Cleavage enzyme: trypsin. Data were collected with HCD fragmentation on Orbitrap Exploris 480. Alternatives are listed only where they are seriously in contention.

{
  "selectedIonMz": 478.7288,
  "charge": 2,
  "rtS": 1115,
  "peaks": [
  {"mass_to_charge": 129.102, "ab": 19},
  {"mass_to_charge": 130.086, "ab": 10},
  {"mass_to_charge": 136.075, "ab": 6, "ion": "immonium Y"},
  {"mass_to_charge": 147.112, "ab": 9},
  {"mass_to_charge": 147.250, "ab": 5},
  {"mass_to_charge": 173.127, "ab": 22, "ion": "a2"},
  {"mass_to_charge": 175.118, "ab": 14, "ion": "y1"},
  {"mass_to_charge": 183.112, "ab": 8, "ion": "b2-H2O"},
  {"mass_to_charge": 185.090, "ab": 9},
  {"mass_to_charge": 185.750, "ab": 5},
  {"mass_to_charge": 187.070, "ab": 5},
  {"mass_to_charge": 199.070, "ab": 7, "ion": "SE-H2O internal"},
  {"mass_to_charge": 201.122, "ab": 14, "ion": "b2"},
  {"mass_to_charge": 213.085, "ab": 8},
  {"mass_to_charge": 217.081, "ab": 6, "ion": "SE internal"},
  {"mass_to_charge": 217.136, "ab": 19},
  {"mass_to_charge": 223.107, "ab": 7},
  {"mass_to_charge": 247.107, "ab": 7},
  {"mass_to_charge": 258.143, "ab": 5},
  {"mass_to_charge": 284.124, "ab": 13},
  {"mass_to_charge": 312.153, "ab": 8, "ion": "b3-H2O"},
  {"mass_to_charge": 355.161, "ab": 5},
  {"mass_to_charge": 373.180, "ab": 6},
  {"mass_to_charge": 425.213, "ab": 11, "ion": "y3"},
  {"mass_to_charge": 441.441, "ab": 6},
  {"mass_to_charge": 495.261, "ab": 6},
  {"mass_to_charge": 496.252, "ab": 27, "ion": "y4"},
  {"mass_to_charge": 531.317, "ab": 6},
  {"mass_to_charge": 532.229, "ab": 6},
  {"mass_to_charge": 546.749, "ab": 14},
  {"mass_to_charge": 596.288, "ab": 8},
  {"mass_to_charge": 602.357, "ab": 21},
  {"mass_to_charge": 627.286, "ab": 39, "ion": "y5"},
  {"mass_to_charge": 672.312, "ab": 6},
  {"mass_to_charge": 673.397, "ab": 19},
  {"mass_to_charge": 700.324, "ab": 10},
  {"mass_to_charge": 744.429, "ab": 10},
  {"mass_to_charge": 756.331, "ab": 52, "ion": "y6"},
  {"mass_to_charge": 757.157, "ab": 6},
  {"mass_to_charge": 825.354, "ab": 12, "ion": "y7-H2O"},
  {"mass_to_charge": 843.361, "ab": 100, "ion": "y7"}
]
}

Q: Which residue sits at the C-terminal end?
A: That is arginine (R).

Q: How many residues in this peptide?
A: Its length is 8 residues.

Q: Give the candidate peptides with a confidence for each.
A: ISEMASYR - near certain, 99%

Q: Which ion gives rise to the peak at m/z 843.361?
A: What appears at m/z 843.361 is y7, namely the last 7 residues (SEMASYR), charge 1+.

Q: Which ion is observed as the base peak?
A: The ion at m/z 843.361 is y7, corresponding to the last 7 residues (SEMASYR), charge 1+.

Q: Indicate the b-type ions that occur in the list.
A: b2.